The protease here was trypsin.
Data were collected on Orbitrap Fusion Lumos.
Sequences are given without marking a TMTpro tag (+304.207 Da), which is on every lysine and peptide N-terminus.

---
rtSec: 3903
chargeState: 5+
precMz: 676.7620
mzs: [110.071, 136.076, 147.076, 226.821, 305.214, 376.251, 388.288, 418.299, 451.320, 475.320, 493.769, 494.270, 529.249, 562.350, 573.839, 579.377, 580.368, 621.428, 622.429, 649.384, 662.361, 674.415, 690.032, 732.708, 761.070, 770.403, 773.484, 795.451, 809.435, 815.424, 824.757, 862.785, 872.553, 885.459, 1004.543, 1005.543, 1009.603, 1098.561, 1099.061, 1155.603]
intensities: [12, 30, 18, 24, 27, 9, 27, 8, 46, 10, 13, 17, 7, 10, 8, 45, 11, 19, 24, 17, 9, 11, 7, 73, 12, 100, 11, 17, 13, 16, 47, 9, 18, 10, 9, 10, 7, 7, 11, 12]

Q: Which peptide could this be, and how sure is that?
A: AVQAVVHHNETADRAYELYLSEKQ (prob. 99%)

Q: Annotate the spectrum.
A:
| m/z | ion |
|---|---|
| 110.071 | immonium H |
| 136.076 | immonium Y |
| 147.076 | y(1) |
| 305.214 | intact tag |
| 376.251 | b(1) |
| 475.320 | b(2) |
| 562.350 | y(2)-NH3 |
| 573.839 | b(8)^2+ |
| 579.377 | y(2) |
| 649.384 | internal-SEK |
| 674.415 | b(4) |
| 732.708 | b(17)^3+ |
| 770.403 | b(18)^3+ |
| 773.484 | b(5) |
| 795.451 | y(4) |
| 824.757 | b(19)^3+ |
| 872.553 | b(6) |
| 1009.603 | b(7) |
| 1098.561 | b(17)^2+ |
| 1099.061 | b(17)^2+ 13C |

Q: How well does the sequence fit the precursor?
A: Expected m/z 676.7636; deviation -2.4 ppm.

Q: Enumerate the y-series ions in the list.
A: y1, y2 and y4.

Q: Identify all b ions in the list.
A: b1, b2, b4, b5, b6, b7, b8, b17, b18 and b19.